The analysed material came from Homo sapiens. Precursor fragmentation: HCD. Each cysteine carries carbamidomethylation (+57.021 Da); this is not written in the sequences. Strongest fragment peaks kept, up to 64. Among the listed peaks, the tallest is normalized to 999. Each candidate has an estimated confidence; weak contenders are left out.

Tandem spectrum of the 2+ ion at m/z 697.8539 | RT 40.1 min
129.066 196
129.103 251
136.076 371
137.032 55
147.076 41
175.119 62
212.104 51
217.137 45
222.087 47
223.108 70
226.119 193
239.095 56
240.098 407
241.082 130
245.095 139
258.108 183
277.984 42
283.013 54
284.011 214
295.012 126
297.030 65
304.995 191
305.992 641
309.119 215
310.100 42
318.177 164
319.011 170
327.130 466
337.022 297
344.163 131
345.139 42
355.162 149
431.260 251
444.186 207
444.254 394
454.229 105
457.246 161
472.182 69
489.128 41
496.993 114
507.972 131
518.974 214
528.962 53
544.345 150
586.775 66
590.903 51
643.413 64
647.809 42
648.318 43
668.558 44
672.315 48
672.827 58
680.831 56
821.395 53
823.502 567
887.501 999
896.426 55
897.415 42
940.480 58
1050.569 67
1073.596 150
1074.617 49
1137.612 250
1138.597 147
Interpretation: EQSYPM[Oxidation]VLLGNK (prob. 0.99)
Modified residues: oxidation on M6
Molecular formula: C61H99N15O20S
Monoisotopic mass: 1393.6912 Da
Mass error: +1.5 ppm
Matched intensity: 49%
Bond coverage: 7 of 11
Taxon: Homo sapiens
Precursor neutral mass: 1393.693 Da
Residues the ladder does not order: E1-Q2, P5-M6, G10-K12
Marked peaks:
318.18,y3
431.26,y4
544.35,y5
643.41,y6
887.50,y8
444.25,y8(2+)
1050.57,y9
258.11,b2
345.14,b3
129.10,y1-H2O
823.50,y8-CH4SO
1073.60,y10-CH4SO
240.10,b2-H2O
241.08,b2-NH3
327.13,b3-H2O
344.16,int(PM[Oxidation]V)
457.25,int(PM[Oxidation]VL)
136.08,immonium Y